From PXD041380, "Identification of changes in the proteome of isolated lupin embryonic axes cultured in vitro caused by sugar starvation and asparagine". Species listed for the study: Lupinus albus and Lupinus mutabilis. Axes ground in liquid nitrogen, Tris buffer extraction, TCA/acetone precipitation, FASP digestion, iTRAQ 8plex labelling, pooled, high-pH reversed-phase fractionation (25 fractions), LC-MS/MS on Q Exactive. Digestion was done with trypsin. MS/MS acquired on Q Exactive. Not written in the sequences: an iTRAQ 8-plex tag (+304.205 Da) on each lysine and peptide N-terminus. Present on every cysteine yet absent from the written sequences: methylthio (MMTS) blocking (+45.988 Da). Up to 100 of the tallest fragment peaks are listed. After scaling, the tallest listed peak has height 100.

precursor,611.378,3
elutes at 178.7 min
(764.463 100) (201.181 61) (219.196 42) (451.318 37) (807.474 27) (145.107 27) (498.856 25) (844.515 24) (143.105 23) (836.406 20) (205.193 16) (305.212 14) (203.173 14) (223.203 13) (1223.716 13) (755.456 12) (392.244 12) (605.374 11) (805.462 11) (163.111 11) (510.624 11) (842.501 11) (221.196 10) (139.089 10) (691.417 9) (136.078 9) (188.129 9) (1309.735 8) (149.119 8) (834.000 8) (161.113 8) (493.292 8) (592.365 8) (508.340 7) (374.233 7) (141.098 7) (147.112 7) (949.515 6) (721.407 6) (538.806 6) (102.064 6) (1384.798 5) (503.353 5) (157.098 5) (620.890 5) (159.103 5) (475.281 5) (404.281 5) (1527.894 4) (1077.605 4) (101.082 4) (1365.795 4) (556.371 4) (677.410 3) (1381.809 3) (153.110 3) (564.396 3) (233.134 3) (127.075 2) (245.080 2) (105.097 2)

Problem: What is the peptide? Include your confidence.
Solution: MREDLKK
Reliability: fairly high

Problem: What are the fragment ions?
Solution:
ion	m/z
y1 +K	451.318
y3(2+) +LK	498.856
y4(2+) +D	556.371
y5(2+) +E	620.890
b2 +MR	592.365
b3 +E	721.407
b5 +DL	949.515
b6 +K	1381.809
b6(2+)	691.417
precursor-H2O(3+)	605.374
cleaved tag	305.212

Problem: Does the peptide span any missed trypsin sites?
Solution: Missed after R2 and K6; count 2.